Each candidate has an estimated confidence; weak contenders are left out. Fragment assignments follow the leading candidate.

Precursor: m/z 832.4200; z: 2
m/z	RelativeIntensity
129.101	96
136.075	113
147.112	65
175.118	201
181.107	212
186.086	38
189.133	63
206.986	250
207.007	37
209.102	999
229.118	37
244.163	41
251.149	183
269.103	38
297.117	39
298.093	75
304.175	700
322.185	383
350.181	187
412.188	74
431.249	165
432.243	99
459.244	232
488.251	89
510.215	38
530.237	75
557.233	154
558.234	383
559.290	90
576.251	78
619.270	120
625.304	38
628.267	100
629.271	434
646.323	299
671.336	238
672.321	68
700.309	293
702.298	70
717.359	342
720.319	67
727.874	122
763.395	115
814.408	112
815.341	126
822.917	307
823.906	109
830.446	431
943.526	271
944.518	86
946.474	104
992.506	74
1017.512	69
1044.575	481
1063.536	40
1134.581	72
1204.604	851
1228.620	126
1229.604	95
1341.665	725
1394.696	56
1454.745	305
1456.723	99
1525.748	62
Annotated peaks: 175.118 [y1]; 488.251 [y4]; 559.290 [y5]; 646.323 [y6]; 717.359 [y7]; 830.446 [y8]; 943.526 [y9]; 1044.575 [y10]; 1204.604 [y11]; 1341.665 [y12]; 671.336 [y12 2+]; 1454.745 [y13]; 727.874 [y13 2+]; 763.395 [y14 2+]; 209.102 [b2]; 322.185 [b3]; 459.244 [b4]; 619.270 [b5]; 720.319 [b6]; 350.181 [y7-H2O 2+]; 304.175 [b3-H2O]; 672.321 [b13-NH3 2+]; 181.107 [a2]; 431.249 [a4]; 822.917 [parent-H2O 2+]; 186.086 [int. GQ]; 251.149 [int. LH]; 298.093 [int. HC[+57.0215]]
Peptide call: HALHC[+57.0215]TILASAGQQR with an M+1 precursor (prob. 90%)
Elemental formula: C69H115N25O21S | Theoretical neutral mass: 1661.8420 Da | Protein: COP9 signalosome complex subunit 4 (COPS4, Q9BT78) | Protein positions: 228-242 | Measured neutral mass: 1662.825 Da (M+1 peak) | Residues the ladder does not order: G12-Q14

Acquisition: Species: Homo sapiens. Sample details: strain: OVISE; material: cultured cells; genotype: ARID1A mutant with tet-inducible wild-type ARID1A; treatment: vehicle (DMSO); time: 96 h; medium: RPMI 1640 with 10% fetal calf serum. Digest: trypsin. Fragmented by HCD.